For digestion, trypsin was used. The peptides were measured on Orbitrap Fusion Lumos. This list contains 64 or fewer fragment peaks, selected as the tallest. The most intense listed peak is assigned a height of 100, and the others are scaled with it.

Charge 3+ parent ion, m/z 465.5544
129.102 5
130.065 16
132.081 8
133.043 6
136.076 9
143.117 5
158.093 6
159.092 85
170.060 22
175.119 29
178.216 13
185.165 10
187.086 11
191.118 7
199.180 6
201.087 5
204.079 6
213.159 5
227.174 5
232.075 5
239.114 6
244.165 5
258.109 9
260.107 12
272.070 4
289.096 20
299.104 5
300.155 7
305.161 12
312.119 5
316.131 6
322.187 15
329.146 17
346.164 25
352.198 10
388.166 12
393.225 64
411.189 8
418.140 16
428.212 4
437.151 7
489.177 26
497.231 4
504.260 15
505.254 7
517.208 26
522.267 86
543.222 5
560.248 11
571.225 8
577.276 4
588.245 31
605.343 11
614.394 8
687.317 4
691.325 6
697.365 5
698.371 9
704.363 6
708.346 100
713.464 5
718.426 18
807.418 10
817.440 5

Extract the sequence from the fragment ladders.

Neutral precursor mass: 1393.641 Da, from m/z 465.5544 at charge 3+.

y ladder from the C-terminus, baseline water + proton = 19.018:
y1 175.119: +156.101 = R
y2 322.187: +147.068 = F
y3 393.225: +71.038 = A
y4 522.267: +129.042 = E
y5 708.346: +186.079 = W
y6 807.418: +99.072 = V
The gap from the last y ion to the whole peptide (MH+) is 587.23, which corresponds to a gap that this step does not resolve

b ladder, starting at 1.007 for a proton, read from the N-terminus:
b2 260.107: +259.100 = maybe C(+57.02) + V, or M + Q; order not shown
b3 388.166: +128.059 = Q
b4 517.208: +129.042 = E
b5 588.245: +71.037 = A
b6 687.317: +99.072 = V

From these steps alone: (259.100 Da)QEAVWEAFR.

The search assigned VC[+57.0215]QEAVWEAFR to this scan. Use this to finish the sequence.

VC[+57.0215] weighs 259.099, for the gap of 259.100.
Total: 1393.645 Da calculated, 1393.641 Da from the precursor.

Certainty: 0.99
Fragment assignments:
133.043 imm C(cam)
158.093 y(1)-17
159.092 imm W
175.119 y(1)
201.087 internal EA
258.109 internal QE
260.107 b(2)
289.096 internal C[+57.0215]Q
300.155 internal EAV
305.161 y(2)-17
316.131 internal WE
322.187 y(2)
329.146 internal QEA
346.164 y(5)-17^2+
388.166 b(3)
393.225 y(3)
418.140 internal C[+57.0215]QE
428.212 internal QEAV
489.177 internal C[+57.0215]QEA
504.260 y(4)-18
517.208 b(4)
522.267 y(4)
560.248 a(5)
588.245 b(5)
687.317 b(6)
691.325 y(5)-17
708.346 y(5)
807.418 y(6)